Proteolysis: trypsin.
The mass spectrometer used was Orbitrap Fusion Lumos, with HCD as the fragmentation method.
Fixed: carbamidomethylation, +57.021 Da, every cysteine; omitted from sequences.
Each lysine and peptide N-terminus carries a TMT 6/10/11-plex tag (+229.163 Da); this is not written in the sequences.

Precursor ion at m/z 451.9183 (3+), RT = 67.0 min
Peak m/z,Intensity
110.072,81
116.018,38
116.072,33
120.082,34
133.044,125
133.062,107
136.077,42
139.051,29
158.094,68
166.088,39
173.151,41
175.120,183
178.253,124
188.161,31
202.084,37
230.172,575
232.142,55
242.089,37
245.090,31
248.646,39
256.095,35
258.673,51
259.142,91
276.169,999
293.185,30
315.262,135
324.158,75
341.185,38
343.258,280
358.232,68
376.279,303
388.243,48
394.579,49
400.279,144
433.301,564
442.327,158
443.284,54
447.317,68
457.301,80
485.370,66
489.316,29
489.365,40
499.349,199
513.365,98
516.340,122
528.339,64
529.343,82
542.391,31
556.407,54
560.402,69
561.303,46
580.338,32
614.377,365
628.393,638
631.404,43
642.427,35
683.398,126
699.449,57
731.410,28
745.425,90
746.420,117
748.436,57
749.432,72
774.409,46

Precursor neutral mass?
A neutral mass of 1352.733 Da follows from (m/z − 1.00728) × 3.

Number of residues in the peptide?
8 residues long.

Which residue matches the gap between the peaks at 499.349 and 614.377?
The difference is 115.028, which corresponds to aspartate (D), residue mass 115.027.

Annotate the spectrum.
376.279 (y1+), 433.301 (y2+), 580.338 (y3+), 343.258 (b1+), 442.327 (b2+), 499.349 (b3+), 614.377 (b4+), 774.409 (b5+), 516.340 (y3-CH4SO+), 315.262 (a1+), 133.044 (imm. C(cam)), 230.172 (cleaved tag)

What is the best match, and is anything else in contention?
LVGDCM[+15.9949]GK
Confidence in the match: secure

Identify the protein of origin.
DNA gyrase subunit A (gyrA, B8FXX1), residues 71 to 78 (not unique: other genes encoding it, 1).

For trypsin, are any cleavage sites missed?
None.